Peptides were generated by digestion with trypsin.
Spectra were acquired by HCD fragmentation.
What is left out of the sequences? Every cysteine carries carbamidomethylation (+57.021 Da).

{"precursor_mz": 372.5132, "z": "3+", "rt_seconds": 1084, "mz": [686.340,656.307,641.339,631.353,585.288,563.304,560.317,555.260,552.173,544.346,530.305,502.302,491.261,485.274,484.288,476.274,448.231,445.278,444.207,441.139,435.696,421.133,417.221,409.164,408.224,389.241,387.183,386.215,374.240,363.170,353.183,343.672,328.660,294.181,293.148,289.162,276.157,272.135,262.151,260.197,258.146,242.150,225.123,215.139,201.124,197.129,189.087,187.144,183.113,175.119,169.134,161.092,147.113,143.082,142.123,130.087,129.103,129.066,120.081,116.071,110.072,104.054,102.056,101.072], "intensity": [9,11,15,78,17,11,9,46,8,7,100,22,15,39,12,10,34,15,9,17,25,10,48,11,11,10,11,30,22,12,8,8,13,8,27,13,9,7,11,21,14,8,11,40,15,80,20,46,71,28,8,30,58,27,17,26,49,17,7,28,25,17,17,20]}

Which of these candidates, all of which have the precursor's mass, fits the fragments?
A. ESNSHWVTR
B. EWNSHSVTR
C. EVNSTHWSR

C, that is, EVNSTHWSR. Series b and y, matched ions: 1 for A, 1 for B and 9 for C.

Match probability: 99%
Peak identities: a1 at 102.06 | imm(H) at 110.07 | y1 at 175.12 | a2 at 201.12 | y2 at 262.15 | y4(2+) at 293.15 | y5(2+) at 343.67 | y6(2+) at 387.18 | y7-NH3(2+) at 435.70 | y7(2+) at 444.21 | y3 at 448.23 | y4 at 585.29 | y5 at 686.34